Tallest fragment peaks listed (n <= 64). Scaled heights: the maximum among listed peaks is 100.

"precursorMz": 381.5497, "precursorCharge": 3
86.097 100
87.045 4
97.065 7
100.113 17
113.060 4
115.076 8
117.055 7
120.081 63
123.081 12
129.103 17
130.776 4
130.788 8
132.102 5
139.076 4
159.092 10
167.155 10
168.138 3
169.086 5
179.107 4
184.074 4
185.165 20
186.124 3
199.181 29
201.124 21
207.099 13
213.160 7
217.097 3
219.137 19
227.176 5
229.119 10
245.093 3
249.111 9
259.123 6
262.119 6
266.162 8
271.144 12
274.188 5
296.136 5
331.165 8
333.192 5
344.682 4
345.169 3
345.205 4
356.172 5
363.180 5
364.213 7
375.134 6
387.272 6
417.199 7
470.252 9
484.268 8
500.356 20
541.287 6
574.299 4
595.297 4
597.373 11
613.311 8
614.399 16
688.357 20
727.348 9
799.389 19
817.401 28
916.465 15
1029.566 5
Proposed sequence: LLVEFAHKW (near certain)
Modifications: none
Monoisotopic mass: 1141.6284 Da
Precursor mass error: -1.0 ppm
Share of listed intensity explained: 54%
Bond coverage: 6 of 8
Protein's organism: Homo sapiens
Neutral mass: 1141.627 Da
Order taken from the database: K8-W9
Fragment assignments: {"immonium L/I": 86.097, "immonium F": 120.081, "a2": 199.181, "y6": 817.401, "int(VE-CO)": 201.124, "y5": 688.357, "int(LV-CO)": 185.165, "y6-H2O": 799.389, "y7": 916.465, "int(VE)": 229.119, "immonium W": 159.092, "y3": 470.252, "int(FAHK)": 484.268, "int(HK)": 266.162, "int(LV)": 213.160, "y4": 541.287, "y2": 333.192, "b2": 227.176, "int(FAH)": 356.172, "y5(2+)": 344.682}

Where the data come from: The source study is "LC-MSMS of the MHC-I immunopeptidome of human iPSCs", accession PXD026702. The sample comes from Homo sapiens. Digestion protocol: none (no protease). Instrument: Q Exactive HF.